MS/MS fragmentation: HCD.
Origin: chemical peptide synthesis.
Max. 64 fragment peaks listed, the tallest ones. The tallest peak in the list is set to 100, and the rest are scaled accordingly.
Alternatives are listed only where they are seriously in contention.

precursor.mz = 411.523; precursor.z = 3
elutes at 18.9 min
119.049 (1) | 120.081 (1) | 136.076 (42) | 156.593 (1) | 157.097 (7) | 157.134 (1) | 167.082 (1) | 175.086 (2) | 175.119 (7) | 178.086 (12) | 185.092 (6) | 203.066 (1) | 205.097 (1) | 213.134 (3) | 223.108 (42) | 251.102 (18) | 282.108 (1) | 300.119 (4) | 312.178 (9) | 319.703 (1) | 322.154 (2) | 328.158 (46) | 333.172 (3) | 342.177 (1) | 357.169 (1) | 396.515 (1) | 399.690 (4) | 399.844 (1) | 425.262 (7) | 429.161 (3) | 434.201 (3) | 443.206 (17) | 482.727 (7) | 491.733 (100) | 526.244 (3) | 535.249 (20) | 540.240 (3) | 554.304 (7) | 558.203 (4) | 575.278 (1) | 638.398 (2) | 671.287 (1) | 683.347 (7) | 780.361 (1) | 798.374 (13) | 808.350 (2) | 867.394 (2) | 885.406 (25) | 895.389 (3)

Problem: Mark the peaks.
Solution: 136.076 is imm(Y), 156.593 is y_2++, 157.097 is int(SP-CO), 167.082 is int(SP-H2O), 175.119 is y_1, 185.092 is int(SP), 203.066 is int(SD), 213.134 is y_3++, 223.108 is a_2, 251.102 is b_2, 282.108 is int(PSD-H2O), 300.119 is int(PSD), 312.178 is y_2, 328.158 is y_8+++, 333.172 is y_5-H2O++, 342.177 is y_5++, 357.169 is y_9+++, 399.690 is y_6++, 425.262 is y_3, 429.161 is int(PSDE), 434.201 is y_7-H2O++, 443.206 is y_7++, 482.727 is y_8-H2O++, 491.733 is y_8++, 526.244 is y_9-H2O++, 535.249 is y_9++, 554.304 is y_4, 558.203 is int(PSDEE), 671.287 is int(PSDEEL), 683.347 is y_5, 780.361 is y_6-H2O, 798.374 is y_6, 867.394 is y_7-H2O, 885.406 is y_7

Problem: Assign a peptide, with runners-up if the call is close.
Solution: YSPSDEELHR [99%]